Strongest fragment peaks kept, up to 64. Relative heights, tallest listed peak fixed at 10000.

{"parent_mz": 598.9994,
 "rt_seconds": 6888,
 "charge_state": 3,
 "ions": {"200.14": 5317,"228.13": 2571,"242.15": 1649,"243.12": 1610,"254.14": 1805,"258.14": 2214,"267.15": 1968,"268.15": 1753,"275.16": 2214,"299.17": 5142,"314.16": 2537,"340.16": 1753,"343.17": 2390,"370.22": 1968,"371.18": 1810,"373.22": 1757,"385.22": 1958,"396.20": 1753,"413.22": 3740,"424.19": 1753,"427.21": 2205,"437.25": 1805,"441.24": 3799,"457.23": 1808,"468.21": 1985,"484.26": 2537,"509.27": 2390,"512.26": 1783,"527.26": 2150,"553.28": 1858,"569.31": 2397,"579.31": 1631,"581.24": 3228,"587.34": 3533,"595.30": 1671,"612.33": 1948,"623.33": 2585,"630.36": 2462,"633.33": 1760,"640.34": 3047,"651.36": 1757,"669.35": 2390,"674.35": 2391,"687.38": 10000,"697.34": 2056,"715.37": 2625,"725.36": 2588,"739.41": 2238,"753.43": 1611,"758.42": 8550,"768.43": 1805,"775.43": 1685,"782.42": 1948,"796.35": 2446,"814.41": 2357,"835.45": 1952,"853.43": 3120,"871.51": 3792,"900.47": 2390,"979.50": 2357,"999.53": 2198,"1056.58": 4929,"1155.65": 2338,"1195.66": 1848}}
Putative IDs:
* NIAAAAGAVGGALAGNQIQK, 0.99
Modified residues: none | Error: +0.9 ppm | Explained intensity: 38% | Cleavages seen: 10 of 19 | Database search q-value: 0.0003 | Observed mass: 1793.976 Da | Order not shown by the fragments: N1-I2, A6-G7, G10-A12, N16-K20
Peak identities:
y5	630.36
y6	687.38
y7	758.42
y8	871.51
y11	1056.58
y12	1155.65
b2	228.13
b3	299.17
b5	441.24
b7	569.31
b8	640.34
b9	739.41
y15-NH3²⁺	669.35
b8-NH3	623.33
b11-H2O	835.45
a2	200.14

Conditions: The protease here was trypsin. Analysis was carried out on TripleTOF 5600.